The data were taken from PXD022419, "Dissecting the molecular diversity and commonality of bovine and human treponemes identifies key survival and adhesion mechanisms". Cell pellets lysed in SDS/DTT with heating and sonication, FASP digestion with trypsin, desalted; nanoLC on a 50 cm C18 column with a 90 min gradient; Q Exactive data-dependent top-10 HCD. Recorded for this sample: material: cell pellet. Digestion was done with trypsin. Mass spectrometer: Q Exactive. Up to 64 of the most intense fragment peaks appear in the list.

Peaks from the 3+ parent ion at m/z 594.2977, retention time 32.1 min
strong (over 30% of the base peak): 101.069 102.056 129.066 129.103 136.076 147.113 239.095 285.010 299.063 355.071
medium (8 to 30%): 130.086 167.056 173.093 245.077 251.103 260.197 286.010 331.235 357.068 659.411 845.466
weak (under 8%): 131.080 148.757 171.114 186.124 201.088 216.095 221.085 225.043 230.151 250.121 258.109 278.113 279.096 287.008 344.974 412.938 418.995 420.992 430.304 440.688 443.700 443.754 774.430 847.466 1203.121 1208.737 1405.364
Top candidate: GAEDYNTGKADASAVAIK
Conf.: 0.99
Modifications: none; Elemental formula: C75H121N21O29; Calculated monoisotopic mass: 1779.8639 Da; Precursor error: +4.1 ppm; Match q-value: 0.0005; Protein: Solute-binding protein family 5 domain-containing protein (HMPREF9195_01266, A0AA87NS15); Location: 145-162
What each peak is:
y1-H2O: 129.103
b2: 129.066
imm. Y: 136.076
imm. E: 102.056
y1: 147.113
y2: 260.197
y3: 331.235
y1-NH3: 130.086
y7: 659.411
b3: 258.109
y8: 774.430
y4: 430.304